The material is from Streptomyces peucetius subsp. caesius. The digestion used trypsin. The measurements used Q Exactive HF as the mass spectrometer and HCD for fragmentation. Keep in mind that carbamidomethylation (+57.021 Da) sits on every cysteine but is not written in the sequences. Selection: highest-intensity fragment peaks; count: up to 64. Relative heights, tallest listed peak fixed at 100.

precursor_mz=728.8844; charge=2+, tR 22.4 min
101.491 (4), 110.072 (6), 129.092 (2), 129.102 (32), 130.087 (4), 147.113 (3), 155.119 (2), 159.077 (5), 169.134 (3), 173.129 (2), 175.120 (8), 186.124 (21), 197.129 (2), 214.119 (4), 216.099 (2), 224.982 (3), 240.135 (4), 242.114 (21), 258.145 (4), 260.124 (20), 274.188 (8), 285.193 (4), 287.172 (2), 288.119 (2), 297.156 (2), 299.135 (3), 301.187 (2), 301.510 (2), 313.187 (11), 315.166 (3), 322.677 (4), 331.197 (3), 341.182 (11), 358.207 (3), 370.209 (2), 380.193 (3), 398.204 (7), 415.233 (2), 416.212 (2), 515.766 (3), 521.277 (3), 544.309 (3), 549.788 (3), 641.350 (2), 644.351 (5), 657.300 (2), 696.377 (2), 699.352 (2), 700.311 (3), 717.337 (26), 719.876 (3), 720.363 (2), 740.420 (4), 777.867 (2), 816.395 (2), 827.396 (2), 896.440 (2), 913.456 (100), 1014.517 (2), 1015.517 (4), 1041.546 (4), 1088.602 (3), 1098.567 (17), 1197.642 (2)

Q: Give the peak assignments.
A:
m/z 175.120: y1+ +R
m/z 274.188: y2+ +V
m/z 717.337: y6+
m/z 816.395: y7+ +V
m/z 913.456: y8+ +P
m/z 1041.546: y9+ +K
m/z 521.277: y9++
m/z 1098.567: y10+ +G
m/z 549.788: y10++
m/z 1197.642: y11+ +V
m/z 159.077: b2+ +TG
m/z 260.124: b3+ +T
m/z 416.212: b5+ +VG
m/z 544.309: b6+ +K
m/z 641.350: b7+ +P
m/z 740.420: b8+ +V
m/z 700.311: y6-NH3+
m/z 896.440: y8-NH3+
m/z 242.114: b3-H2O+
m/z 341.182: b4-H2O+
m/z 398.204: b5-H2O+
m/z 719.876: parent-H2O++
m/z 720.363: parent-NH3++
m/z 169.134: internal PV-CO
m/z 186.124: internal GK
m/z 197.129: internal PV
m/z 240.135: internal GTV-H2O
m/z 258.145: internal GTV
m/z 285.193: internal VGK
m/z 315.166: internal GTVG

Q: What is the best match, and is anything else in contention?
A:
1) TGTVGKPVPGCEVR (high, 99%)

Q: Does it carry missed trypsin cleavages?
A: There are none.